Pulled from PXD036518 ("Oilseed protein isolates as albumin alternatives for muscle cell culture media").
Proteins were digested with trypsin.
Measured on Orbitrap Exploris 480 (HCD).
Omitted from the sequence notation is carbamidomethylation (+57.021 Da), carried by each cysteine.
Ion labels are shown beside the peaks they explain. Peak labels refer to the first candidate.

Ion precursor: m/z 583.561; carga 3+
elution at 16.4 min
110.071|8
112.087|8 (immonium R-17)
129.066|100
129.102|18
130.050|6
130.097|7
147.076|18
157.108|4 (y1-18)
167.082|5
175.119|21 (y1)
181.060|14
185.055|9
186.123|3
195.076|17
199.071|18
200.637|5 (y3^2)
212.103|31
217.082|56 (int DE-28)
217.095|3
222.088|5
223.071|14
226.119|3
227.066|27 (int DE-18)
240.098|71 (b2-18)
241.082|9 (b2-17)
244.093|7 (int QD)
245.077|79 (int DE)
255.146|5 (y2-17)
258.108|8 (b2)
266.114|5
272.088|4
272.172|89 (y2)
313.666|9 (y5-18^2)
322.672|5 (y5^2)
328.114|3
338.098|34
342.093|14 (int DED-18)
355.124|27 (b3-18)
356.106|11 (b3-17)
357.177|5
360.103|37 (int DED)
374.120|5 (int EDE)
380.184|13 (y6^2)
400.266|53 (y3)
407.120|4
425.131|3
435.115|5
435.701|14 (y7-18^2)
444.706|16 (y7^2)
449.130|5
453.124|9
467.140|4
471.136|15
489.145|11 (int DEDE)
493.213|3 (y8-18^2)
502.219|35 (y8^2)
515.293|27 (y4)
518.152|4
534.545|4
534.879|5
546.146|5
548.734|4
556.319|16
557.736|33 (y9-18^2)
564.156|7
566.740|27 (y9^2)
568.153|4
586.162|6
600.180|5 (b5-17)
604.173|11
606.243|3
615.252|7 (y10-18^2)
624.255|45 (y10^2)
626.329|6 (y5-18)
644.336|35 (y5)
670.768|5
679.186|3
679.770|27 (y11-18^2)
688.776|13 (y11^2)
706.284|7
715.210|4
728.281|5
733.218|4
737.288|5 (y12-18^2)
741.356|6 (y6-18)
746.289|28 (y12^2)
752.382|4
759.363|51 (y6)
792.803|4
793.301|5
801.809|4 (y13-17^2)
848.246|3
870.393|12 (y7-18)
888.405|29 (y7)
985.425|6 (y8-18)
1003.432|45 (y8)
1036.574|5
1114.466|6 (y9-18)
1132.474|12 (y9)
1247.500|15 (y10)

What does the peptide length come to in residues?
Number of residues: 14.

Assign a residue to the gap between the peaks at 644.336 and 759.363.
Delta = 115.027; match: aspartate (D) (residue mass 115.027).

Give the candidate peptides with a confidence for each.
EQDEDEDEDEDKPR
Confidence: 0.99
Could also be: none in contention

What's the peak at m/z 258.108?
For m/z 258.108, the assignment is b2: the first 2 residues (EQ), charge 1+.

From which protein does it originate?
Glycinin G4 (GY4, P02858, Glycine max), residues 309 to 322; number of other genes with the same peptide: 2.

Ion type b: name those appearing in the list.
b2.

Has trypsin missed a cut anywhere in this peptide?
The peptide contains none.